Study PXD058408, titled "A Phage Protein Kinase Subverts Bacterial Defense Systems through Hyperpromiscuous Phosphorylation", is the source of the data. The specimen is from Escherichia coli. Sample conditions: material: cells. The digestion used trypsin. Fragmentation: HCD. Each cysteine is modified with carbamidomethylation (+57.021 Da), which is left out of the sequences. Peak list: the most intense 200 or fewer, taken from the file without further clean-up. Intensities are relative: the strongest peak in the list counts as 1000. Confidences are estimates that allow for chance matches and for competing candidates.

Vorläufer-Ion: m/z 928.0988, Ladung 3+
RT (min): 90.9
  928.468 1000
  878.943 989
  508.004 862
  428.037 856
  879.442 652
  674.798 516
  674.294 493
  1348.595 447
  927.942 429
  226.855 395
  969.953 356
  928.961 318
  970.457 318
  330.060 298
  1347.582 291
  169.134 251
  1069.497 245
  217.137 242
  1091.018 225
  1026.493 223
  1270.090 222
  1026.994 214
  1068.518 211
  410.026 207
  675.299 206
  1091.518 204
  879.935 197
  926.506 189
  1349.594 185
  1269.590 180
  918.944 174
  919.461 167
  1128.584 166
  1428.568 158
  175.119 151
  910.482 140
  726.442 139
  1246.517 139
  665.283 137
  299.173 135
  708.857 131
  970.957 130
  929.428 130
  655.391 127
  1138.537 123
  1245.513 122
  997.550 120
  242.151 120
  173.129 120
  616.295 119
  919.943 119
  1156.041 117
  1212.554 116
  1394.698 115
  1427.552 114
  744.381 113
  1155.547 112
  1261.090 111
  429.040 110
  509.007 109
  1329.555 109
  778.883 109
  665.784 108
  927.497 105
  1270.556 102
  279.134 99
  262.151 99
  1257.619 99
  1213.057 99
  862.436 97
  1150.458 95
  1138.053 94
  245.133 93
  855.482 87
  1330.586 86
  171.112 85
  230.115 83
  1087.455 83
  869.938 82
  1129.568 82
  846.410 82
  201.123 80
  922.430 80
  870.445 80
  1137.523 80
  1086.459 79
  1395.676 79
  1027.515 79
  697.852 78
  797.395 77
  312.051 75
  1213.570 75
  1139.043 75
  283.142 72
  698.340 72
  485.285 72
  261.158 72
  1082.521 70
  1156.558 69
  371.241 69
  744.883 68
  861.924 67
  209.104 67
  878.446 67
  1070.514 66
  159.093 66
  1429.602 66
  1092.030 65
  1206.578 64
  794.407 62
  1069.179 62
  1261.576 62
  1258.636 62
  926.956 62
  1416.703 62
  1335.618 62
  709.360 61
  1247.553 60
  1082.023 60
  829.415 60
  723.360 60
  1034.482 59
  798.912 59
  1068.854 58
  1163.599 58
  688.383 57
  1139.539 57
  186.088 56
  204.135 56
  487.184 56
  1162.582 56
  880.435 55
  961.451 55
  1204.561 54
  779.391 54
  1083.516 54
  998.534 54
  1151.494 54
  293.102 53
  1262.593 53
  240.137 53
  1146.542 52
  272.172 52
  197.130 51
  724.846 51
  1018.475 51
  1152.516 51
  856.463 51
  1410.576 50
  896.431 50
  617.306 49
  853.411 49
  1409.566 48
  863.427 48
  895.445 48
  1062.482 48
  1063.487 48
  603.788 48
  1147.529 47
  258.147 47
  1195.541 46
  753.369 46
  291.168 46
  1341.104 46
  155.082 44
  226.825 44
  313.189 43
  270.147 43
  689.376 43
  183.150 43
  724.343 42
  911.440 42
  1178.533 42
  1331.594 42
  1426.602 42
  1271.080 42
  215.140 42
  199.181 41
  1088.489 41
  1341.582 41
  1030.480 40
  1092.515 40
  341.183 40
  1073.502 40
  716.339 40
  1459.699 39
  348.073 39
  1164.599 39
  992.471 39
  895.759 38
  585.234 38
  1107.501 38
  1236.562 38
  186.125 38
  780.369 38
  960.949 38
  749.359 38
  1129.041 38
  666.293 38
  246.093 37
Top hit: LMNNEEISEEAQHEMAAEAGINPVR
Confidence: confident, 99%
Competing matches: n/a
Chemical formula: C114H184N34O43S2 | Theoretical neutral mass: 2781.2698 Da | Intensity explained: 22% | Bonds covered: 18 of 24 | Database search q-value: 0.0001 | Protein: Uncharacterized protein YmjA (ymjA, P0ACV8) | Residues: 43-67 | Organism: Escherichia coli
What each peak is:
- y1+, 175.119
- y3++, 186.125
- a2+, 217.137
- int(AGI), 242.151
- b2+, 245.133
- y3+, 371.241
- y4+, 485.285
- b5-NH3+, 585.234
- y6+, 655.391
- y13++, 697.852
- y7+, 726.442
- y14-NH3++, 753.369
- y15++, 797.395
- y16-NH3++, 853.411
- y8+, 855.482
- y16++, 861.924
- precursor-NH3+++, 922.430
- y18-H2O++, 960.949
- y18-NH3++, 961.451
- y18++, 969.953
- y18++ iso1, 970.457
- y18++ iso2, 970.957
- y10+, 997.550
- y19++, 1026.493
- y19++ iso1, 1026.994
- y20-H2O++, 1082.023
- y20-H2O++ iso1, 1082.521
- y20++, 1091.018
- y20++ iso1, 1091.518
- y11+, 1128.584
- y21-H2O++, 1146.542
- y21++, 1155.547
- y21++ iso1, 1156.041
- y22++, 1212.554
- y22++ iso1, 1213.057
- b23-NH3++, 1246.517
- y12+, 1257.619
- y23-NH3++, 1261.090
- y23++, 1269.590
- y23++ iso1, 1270.090
- y13+, 1394.698